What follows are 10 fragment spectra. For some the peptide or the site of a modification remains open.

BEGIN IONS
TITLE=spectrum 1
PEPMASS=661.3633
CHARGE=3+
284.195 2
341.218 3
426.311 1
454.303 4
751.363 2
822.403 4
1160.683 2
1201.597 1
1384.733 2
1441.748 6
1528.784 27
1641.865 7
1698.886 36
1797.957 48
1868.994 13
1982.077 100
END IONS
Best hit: IAVGISGAIQHLAGMK(+86.04)DSK
Chance of being right: 0.90
Calculated mass: 1981.0666 Da
Share of listed intensity explained: 100%
Fragment assignments:
| m/z | ion |
|---|---|
| 751.363 | y6 |
| 822.403 | y7 +A |
| 1384.733 | y12 |
| 1441.748 | y13 +G |
| 1528.784 | y14 +S |
| 1641.865 | y15 +I |
| 1698.886 | y16 +G |
| 1797.957 | y17 +V |
| 1868.994 | y18 +A |
| 284.195 | b3 +IAV |
| 341.218 | b4 +G |
| 454.303 | b5 +I |
| 1160.683 | b12 |
| 426.311 | a5 |
| 1982.077 | precursor |

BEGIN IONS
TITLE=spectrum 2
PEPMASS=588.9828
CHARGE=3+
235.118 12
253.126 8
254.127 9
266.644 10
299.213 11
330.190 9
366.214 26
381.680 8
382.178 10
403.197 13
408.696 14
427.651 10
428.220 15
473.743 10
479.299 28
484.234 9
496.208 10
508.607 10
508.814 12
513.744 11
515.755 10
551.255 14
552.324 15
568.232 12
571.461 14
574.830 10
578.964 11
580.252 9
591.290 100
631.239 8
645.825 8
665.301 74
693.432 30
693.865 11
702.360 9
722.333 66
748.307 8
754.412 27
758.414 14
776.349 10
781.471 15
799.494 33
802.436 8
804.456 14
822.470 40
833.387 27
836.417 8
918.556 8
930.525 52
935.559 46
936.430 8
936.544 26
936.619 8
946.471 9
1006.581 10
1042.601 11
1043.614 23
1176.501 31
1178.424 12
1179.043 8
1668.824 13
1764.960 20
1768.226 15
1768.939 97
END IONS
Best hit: KIIETK(+86.04)MLMGEVMR
Chance of being right: 0.35
Fragment assignments:
| m/z | ion |
|---|---|
| 591.290 | y5 |
| 722.333 | y6 +M |
| 799.494 | b6 |
| 930.525 | b7 +M |
| 1043.614 | b8 +L |
| 781.471 | b6-H2O |

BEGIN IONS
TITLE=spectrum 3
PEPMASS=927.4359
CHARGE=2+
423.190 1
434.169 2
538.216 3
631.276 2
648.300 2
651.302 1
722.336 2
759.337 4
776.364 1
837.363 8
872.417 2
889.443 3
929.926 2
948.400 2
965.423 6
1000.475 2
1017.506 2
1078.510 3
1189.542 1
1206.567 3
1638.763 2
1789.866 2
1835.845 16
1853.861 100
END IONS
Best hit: QSSMK(+86.04)QIQDAIDM(+15.99)EK
Chance of being right: 0.90
Calculated mass: 1852.8547 Da
Share of listed intensity explained: 88%
Fragment assignments:
| m/z | ion |
|---|---|
| 423.190 | y3 +M(+15.99)EK |
| 538.216 | y4 +D |
| 651.302 | y5 +I |
| 722.336 | y6 +A |
| 837.363 | y7 +D |
| 965.423 | y8 +Q |
| 1078.510 | y9 +I |
| 1206.567 | y10 +Q |
| 1638.763 | y13 +SMK(+86.04) |
| 434.169 | b4 |
| 648.300 | b5 +K(+86.04) |
| 776.364 | b6 +Q |
| 889.443 | b7 +I |
| 1017.506 | b8 +Q |
| 948.400 | y8-NH3 |
| 1189.542 | y10-NH3 |
| 631.276 | b5-NH3 |
| 759.337 | b6-NH3 |
| 872.417 | b7-NH3 |
| 1000.475 | b8-NH3 |
| 1853.861 | precursor |

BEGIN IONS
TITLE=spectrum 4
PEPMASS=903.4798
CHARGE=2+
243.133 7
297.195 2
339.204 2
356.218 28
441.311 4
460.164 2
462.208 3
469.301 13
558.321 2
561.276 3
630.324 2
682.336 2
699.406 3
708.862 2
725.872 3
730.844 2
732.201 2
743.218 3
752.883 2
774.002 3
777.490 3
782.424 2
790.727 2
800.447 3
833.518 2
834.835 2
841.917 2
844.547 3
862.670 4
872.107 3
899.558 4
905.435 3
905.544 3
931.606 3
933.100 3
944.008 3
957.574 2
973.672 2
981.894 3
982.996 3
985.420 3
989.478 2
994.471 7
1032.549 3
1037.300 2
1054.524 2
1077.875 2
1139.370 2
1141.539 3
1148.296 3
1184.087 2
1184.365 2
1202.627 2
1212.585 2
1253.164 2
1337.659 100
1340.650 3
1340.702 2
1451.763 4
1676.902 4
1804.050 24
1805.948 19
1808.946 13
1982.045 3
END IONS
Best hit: EILIPVFKNMADAMK(+86.04)
Chance of being right: 0.40
Fragment assignments:
| m/z | ion |
|---|---|
| 994.471 | y8 |
| 1141.539 | y9 +F |
| 1337.659 | y11 +PV |
| 725.872 | y12²⁺ +I |
| 782.424 | y13²⁺ +L |
| 1676.902 | y14 +I |
| 243.133 | b2 +EI |
| 356.218 | b3 +L |
| 469.301 | b4 +I |
| 1805.948 | precursor |

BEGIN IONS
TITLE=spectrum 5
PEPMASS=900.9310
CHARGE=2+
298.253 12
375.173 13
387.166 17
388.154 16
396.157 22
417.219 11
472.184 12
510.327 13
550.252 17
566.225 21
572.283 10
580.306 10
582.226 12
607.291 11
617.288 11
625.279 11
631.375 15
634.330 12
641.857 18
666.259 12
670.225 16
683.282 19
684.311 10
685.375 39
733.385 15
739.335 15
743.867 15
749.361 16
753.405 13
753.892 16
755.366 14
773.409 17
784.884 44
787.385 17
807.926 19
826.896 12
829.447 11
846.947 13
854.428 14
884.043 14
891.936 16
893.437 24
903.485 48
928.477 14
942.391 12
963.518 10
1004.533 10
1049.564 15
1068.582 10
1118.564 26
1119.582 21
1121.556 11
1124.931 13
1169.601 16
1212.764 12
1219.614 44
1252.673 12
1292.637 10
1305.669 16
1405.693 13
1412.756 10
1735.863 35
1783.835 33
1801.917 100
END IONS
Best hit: TMYWTDSGLDK(+86.04)IER
Chance of being right: 0.35
Fragment assignments:
| m/z | ion |
|---|---|
| 631.375 | y4 |
| 1118.564 | y9 |
| 1219.614 | y10 +T |
| 1405.693 | y11 +W |
| 784.884 | y12²⁺ +Y |
| 396.157 | b3 +TMY |
| 683.282 | b5 +WT |

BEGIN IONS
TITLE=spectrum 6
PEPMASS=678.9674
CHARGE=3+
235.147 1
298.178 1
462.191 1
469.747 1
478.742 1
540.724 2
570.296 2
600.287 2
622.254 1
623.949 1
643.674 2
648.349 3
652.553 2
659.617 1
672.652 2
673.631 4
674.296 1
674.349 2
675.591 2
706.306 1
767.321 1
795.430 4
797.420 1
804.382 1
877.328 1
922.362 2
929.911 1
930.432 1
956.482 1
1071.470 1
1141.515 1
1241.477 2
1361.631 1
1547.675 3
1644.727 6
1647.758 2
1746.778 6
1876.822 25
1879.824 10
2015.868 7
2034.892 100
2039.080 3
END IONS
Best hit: SAMTPHGPDADC(+57.02)FEK(+86.04)ASK
Chance of being right: 0.30
Alternative assignments: SAMTPHGPDADC(+57.02)FEKASK(+86.04), 0.10
Fragment assignments under the best match:
| m/z | ion |
|---|---|
| 648.349 | y5 |
| 795.430 | y6 +F |
| 1141.515 | y9 +ADC(+57.02) |
| 1547.675 | y13 |
| 1644.727 | y14 +P |
| 1876.822 | y16 +MT |
| 540.724 | b11²⁺ |
| 929.911 | y16-H2O²⁺ |
| 2034.892 | precursor |

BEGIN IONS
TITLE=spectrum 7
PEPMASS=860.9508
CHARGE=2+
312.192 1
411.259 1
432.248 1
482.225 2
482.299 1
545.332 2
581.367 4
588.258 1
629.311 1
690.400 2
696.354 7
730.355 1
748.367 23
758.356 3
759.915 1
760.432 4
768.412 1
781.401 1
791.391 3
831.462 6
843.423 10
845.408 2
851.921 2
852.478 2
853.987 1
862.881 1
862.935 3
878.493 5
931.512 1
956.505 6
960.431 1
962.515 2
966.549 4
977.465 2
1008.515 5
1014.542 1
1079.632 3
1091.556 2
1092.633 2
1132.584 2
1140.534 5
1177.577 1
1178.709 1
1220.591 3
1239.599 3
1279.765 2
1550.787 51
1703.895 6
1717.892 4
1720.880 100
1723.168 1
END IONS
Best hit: GLPK(+86.04)VYWVEESTAR
Chance of being right: 0.40
Fragment assignments:
| m/z | ion |
|---|---|
| 791.391 | y7 |
| 977.465 | y8 +W |
| 1140.534 | y9 +Y |
| 1239.599 | y10 +V |
| 1550.787 | y12 +PK(+86.04) |
| 482.299 | b4 |
| 581.367 | b5 +V |
| 411.259 | int PK(+86.04)V |

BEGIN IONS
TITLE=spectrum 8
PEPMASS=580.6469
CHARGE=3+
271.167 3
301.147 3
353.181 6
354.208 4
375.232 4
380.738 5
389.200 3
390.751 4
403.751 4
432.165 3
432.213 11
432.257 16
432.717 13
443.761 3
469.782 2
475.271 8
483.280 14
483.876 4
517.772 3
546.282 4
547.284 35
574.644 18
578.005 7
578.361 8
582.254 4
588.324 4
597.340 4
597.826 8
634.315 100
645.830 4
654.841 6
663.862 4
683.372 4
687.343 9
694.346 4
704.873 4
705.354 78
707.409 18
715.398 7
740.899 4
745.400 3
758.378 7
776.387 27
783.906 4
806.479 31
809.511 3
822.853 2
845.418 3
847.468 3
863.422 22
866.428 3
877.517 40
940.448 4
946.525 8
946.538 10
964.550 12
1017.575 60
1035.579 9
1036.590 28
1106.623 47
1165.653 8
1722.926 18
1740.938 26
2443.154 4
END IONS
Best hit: IHLK(+86.04)EVASAASDGLSR
Chance of being right: 0.90
Calculated mass: 1738.9214 Da
Share of listed intensity explained: 71%
Fragment assignments:
| m/z | ion |
|---|---|
| 375.232 | y3 +LSR |
| 432.257 | y4 +G |
| 547.284 | y5 +D |
| 634.315 | y6 +S |
| 705.354 | y7 +A |
| 353.181 | y7²⁺ |
| 776.387 | y8 +A |
| 863.422 | y9 +S |
| 432.213 | y9²⁺ |
| 745.400 | y14²⁺ |
| 578.361 | b4 |
| 707.409 | b5 +E |
| 354.208 | b5²⁺ |
| 806.479 | b6 +V |
| 877.517 | b7 +A |
| 964.550 | b8 +S |
| 1035.579 | b9 +A |
| 1106.623 | b10 +A |
| 654.841 | b12²⁺ +SD |
| 687.343 | y7-H2O |
| 758.378 | y8-H2O |
| 845.418 | y9-H2O |
| 946.538 | b8-H2O |
| 1017.575 | b9-H2O |
| 588.324 | b11-H2O²⁺ |
| 645.830 | b12-H2O²⁺ |
| 574.644 | precursor-H2O³⁺ |

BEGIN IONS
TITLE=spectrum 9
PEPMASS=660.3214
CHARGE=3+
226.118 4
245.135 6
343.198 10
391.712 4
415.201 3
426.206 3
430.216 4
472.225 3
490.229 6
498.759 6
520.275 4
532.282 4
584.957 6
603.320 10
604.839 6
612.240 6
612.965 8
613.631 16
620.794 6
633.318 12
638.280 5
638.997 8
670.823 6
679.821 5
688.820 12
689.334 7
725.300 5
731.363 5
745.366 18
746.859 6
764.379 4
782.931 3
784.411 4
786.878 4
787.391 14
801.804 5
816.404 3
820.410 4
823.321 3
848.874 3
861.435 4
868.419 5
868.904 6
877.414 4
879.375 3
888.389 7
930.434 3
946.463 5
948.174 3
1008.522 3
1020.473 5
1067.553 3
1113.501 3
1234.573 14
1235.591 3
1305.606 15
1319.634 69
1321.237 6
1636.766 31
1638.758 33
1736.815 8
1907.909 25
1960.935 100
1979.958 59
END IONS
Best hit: AATVM(+15.99)LAAGW(+31.99)THSSPAGFR
Chance of being right: 0.35
Fragment assignments:
| m/z | ion |
|---|---|
| 1234.573 | y11 |
| 1305.606 | y12 +A |
| 688.820 | y13²⁺ +A |
| 745.366 | y14²⁺ +L |
| 1636.766 | y15 +M(+15.99) |
| 868.419 | y16²⁺ +V |
| 612.965 | y17³⁺ +T |
| 1907.909 | y18 +A |
| 343.198 | b4 |
| 490.229 | b5 +M(+15.99) |
| 603.320 | b6 +L |
| 1020.473 | b10 |
| 679.821 | y13-H2O²⁺ |
| 226.118 | b3-H2O |
| 472.225 | b5-H2O |
| 784.411 | b9-H2O |
| 620.794 | b12-H2O²⁺ |

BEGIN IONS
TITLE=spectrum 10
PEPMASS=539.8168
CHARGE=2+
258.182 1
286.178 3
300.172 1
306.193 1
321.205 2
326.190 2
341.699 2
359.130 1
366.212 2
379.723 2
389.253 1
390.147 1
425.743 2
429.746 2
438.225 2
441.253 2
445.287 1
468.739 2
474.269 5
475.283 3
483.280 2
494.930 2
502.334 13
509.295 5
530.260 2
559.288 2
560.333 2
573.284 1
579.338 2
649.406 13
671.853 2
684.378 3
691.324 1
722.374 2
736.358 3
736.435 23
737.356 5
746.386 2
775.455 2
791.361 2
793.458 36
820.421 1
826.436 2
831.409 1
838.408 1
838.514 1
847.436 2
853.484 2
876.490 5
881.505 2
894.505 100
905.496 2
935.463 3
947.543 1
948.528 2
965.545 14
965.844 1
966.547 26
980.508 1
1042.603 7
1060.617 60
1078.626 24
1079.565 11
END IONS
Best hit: IATGSFLK(+86.04)R
Chance of being right: 0.90
Calculated mass: 1077.6182 Da
Share of listed intensity explained: 58%
Fragment assignments:
| m/z | ion |
|---|---|
| 389.253 | y2 +K(+86.04)R |
| 502.334 | y3 +L |
| 649.406 | y4 +F |
| 736.435 | y5 +S |
| 793.458 | y6 +G |
| 894.505 | y7 +T |
| 965.545 | y8 +A |
| 483.280 | y8²⁺ |
| 286.178 | b3 +IAT |
| 775.455 | y6-H2O |
| 876.490 | y7-H2O |
| 947.543 | y8-H2O |
| 948.528 | y8-NH3 |
| 474.269 | y8-H2O²⁺ |
| 559.288 | b6-H2O |
| 258.182 | a3 |
| 1078.626 | precursor |

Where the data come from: Source organism: Mus musculus. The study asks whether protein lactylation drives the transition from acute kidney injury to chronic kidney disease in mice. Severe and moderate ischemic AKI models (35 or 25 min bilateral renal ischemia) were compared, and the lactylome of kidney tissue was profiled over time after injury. The proteins had been digested by trypsin. The measurements were made on timsTOF Pro. Fragments with a clear isotope pattern were recalculated as singly charged ions.